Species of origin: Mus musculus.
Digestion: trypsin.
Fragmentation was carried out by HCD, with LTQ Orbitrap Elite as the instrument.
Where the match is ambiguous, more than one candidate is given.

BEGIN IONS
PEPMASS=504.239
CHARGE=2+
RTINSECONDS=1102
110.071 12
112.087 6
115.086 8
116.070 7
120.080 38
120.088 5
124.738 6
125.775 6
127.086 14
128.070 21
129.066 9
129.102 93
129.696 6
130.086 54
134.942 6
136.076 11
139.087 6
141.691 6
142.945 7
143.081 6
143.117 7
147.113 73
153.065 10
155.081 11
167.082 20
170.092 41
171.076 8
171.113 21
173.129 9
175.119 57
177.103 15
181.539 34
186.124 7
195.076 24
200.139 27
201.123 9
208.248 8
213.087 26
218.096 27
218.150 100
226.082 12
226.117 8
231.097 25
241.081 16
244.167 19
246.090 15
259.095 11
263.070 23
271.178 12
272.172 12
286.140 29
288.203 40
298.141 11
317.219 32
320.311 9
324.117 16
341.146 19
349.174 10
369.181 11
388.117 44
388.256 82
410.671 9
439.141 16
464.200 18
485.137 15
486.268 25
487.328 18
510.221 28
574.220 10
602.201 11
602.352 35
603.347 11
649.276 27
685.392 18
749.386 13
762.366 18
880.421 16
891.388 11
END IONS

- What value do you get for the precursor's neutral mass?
  Computed: 1006.463 Da. Method: (m/z − 1.00728) × 2.

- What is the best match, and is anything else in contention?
  1. EEM[Oxidation]DVAVAK (confidence 0.99)

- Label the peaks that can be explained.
  129.102 [y1-H2O], 130.086 [y1-NH3], 147.113 [y1], 200.139 [y2-H2O], 201.123 [y2-NH3], 218.150 [y2], 231.097 [a2], 241.081 [b2-H2O], 244.167 [y5 2+], 259.095 [b2], 286.140 [internal DVA], 317.219 [y3], 388.117 [b3-H2O], 388.256 [y4], 487.328 [y5], 602.352 [y6], 685.392 [y7-CH4SO], 749.386 [y7]

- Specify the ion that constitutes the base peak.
  m/z 218.150 represents y2, namely the last 2 residues (AK), charge 1+.